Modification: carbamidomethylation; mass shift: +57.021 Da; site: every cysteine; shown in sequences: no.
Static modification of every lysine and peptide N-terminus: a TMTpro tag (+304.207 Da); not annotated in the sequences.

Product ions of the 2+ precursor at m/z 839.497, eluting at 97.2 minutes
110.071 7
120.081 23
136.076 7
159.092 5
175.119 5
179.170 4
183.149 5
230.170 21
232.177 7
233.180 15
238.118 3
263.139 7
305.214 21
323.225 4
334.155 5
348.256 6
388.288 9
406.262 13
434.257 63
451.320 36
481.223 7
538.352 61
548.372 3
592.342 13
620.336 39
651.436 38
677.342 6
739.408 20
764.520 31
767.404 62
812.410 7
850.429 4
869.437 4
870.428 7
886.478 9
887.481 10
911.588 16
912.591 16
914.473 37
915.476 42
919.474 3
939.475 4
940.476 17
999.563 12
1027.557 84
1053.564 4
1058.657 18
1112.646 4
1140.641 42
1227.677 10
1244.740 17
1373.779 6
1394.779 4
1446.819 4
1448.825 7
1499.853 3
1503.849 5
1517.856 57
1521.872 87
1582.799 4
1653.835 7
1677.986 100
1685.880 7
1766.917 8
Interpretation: EWFFLLSK, 0.55; else EWFFLISK, 0.40
These differ only by I and L, which have the same mass.
Assignments (best match):
m/z 120.081: imm F
m/z 159.092: imm W
m/z 305.214: cleaved tag
m/z 334.155: WF internal
m/z 406.262: a1
m/z 434.257: b1
m/z 451.320: y1
m/z 481.223: WFF internal
m/z 538.352: y2
m/z 592.342: a2
m/z 620.336: b2
m/z 651.436: y3
m/z 739.408: a3
m/z 764.520: y4
m/z 767.404: b3
m/z 886.478: a4
m/z 911.588: y5
m/z 912.591: y5 isotope
m/z 914.473: b4
m/z 915.476: b4 isotope
m/z 999.563: a5
m/z 1027.557: b5
m/z 1058.657: y6
m/z 1112.646: a6
m/z 1140.641: b6
m/z 1227.677: b7
m/z 1244.740: y7
m/z 1677.986: parent

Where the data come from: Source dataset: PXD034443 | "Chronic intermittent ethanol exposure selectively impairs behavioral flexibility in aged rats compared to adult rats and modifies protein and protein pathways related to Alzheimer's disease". The biological material was derived from Rattus norvegicus. Sample details: material: hippocampus; time: aged (70 weeks old at start); tmt mix: ethanol gavage and water gavage rats; fraction: 23. Enzyme: trypsin. Instrument: Q Exactive HF.